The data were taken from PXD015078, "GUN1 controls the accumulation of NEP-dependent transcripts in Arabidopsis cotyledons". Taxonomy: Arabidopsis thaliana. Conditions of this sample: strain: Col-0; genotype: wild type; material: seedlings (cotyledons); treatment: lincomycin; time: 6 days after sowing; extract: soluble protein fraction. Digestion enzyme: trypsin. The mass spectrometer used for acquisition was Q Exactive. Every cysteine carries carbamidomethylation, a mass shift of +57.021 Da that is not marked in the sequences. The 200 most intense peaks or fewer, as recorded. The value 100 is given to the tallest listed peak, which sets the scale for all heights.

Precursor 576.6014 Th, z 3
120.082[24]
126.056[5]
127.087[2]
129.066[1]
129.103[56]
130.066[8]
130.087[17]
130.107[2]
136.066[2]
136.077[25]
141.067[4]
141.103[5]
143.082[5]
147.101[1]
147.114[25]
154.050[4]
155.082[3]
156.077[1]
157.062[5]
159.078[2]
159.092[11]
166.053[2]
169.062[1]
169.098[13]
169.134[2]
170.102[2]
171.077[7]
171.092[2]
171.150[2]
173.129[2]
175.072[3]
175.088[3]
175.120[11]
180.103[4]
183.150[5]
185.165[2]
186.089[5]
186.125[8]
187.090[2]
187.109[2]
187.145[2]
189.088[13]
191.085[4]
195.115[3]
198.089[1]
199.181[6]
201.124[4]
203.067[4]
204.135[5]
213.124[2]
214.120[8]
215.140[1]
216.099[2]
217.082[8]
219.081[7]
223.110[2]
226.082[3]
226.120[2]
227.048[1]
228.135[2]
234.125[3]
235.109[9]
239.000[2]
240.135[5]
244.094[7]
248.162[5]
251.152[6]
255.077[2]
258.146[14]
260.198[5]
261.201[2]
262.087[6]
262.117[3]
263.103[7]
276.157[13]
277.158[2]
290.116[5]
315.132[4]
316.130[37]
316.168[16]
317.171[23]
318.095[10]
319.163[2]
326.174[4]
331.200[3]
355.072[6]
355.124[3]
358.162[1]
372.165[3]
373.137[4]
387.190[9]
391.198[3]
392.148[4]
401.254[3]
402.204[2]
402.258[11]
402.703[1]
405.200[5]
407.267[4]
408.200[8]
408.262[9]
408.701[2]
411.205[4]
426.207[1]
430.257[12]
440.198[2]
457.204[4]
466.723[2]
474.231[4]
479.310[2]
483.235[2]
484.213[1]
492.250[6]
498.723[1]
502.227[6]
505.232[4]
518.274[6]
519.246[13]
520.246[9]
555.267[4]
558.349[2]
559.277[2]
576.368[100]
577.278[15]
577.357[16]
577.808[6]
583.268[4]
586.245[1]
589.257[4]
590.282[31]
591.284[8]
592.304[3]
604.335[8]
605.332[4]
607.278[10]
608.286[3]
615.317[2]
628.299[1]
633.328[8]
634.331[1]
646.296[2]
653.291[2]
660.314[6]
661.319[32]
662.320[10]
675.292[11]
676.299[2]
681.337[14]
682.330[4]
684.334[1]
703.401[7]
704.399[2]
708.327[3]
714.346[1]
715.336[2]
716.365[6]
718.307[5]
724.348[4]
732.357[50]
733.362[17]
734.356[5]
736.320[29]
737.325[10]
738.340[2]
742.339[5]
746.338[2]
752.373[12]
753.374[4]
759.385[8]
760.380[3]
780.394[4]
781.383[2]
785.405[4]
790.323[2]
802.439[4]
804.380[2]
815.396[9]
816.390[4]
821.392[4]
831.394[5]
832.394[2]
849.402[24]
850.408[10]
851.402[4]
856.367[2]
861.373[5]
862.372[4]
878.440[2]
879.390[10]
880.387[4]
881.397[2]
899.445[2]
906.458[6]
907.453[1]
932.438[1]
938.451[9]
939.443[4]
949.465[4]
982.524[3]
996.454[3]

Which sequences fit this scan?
{"SEKFDELM[+15.9949]AAANEEK": 0.99}

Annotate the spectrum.
147.114 → y1
276.157 → y2
405.200 → y3
519.246 → y4
590.282 → y5
661.319 → y6
732.357 → y7
879.390 → y8
440.198 → y8++
217.082 → b2
492.250 → b4
607.278 → b5
736.320 → b6
849.402 → b7
498.723 → b8++
129.103 → y1-H2O
130.087 → y1-NH3
258.146 → y2-H2O
387.190 → y3-H2O
714.346 → y7-H2O
715.336 → y7-NH3
815.396 → y8-CH4SO
861.373 → y8-H2O
408.200 → y8-CH4SO++
718.307 → b6-H2O
831.394 → b7-H2O
932.438 → b8-CH4SO
653.291 → b12-H2O++
189.088 → a2
708.327 → a6
555.267 → prec-CH4SO+++
214.120 → AAA internal
315.132 → ANE internal
355.124 → NEE-H2O internal
358.162 → DEL internal
373.137 → NEE internal
391.198 → KFD internal
392.148 → FDE internal
505.232 → FDEL internal
520.246 → EKFD internal
120.082 → immonium F
130.107 → y1-H2O M+1
277.158 → y2 M+1
408.701 → y8-CH4SO++ M+1
591.284 → y5 M+1
608.286 → b5 M+1
662.320 → y6 M+1
733.362 → y7 M+1
737.325 → b6 M+1
832.394 → b7-H2O M+1
850.408 → b7 M+1
862.372 → y8-H2O M+1
880.387 → y8 M+1
881.397 → y8 M+2

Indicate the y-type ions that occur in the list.
y1, y2, y3, y4, y5, y6, y7 and y8.

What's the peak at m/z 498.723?
m/z 498.723 is assigned as b8++, that is, the first 8 residues (SEKFDELM), charge 2+.

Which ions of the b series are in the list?
b2, b4, b5, b6, b7 and b8.